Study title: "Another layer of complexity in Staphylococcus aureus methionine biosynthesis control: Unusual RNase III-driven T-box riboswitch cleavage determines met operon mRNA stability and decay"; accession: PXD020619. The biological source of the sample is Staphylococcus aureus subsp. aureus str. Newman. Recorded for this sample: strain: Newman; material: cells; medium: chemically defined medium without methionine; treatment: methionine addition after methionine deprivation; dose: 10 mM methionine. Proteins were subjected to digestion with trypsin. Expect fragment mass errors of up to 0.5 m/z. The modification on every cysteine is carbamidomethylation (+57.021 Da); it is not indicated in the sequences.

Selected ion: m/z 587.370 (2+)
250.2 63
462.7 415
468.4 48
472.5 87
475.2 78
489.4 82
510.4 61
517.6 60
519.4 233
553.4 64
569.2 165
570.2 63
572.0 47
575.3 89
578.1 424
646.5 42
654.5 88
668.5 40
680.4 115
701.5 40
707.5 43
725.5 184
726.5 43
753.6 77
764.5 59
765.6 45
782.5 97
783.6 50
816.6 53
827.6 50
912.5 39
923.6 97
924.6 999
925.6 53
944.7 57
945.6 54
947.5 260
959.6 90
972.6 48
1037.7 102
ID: K(+8)LPFGIGQIGK(+8), 99%
Elemental formula: C43[13C]12H92N10[15N]4O13; Monoisotopic mass: 1172.7252 Da; Intensity explained: 54%; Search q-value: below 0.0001; Precursor neutral mass: 1172.725 Da
Peak assignments:
m/z 250.2: b(2)
m/z 462.7: y(9)^2+
m/z 510.4: y(5)
m/z 519.4: y(10)^2+
m/z 578.1: precursor-18^2+
m/z 646.5: b(6)-18
m/z 680.4: y(7)
m/z 827.6: y(8)
m/z 924.6: y(9)
m/z 925.6: y(9) 13C
m/z 944.7: b(9)-18
m/z 1037.7: y(10)